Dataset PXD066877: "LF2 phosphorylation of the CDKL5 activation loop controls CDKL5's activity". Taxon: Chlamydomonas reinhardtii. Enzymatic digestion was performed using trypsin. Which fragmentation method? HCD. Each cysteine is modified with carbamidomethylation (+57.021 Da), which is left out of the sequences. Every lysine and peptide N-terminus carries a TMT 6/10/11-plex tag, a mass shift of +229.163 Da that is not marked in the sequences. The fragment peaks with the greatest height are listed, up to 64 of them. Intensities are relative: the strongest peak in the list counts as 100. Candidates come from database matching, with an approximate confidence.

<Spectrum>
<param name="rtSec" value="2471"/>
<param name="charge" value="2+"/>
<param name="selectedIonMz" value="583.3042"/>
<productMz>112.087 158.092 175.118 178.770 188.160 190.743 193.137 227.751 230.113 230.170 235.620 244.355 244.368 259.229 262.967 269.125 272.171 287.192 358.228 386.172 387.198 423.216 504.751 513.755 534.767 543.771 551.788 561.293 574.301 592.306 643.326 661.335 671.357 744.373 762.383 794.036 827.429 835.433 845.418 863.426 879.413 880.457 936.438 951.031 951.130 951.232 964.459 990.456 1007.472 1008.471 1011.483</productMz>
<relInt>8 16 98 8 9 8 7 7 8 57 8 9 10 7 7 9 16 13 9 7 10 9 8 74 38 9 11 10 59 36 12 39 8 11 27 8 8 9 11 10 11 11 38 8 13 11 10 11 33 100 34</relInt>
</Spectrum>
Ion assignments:
| m/z | ion |
|---|---|
| 175.118 | y1 +R |
| 592.306 | y5 |
| 879.413 | y8 +ASE |
| 287.192 | b1 +G |
| 358.228 | b2 +A |
| 574.301 | b4 +SE |
| 661.335 | b5 +S |
| 762.383 | b6 +T |
| 863.426 | b7 +T |
| 158.092 | y1-NH3 |
| 387.198 | y3-NH3 |
| 643.326 | b5-H2O |
| 744.373 | b6-H2O |
| 845.418 | b7-H2O |
| 835.433 | a7 |
| 112.087 | imm. R-NH3 |
| 230.170 | cleaved tag |
Call: GASESTTQR
Probability correct: 99%
Modifications: only the fixed ones
Molecular formula: C43[13C]4H81N14[15N]O19
Monoisotopic mass: 1164.5938 Da
Error: +0.1 ppm
Intensity explained: 43%
Bonds covered: 7 of 8
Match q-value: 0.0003
Protein's organism: Chlamydomonas reinhardtii
Observed mass: 1164.594 Da
Order not shown by the fragments: S3-E4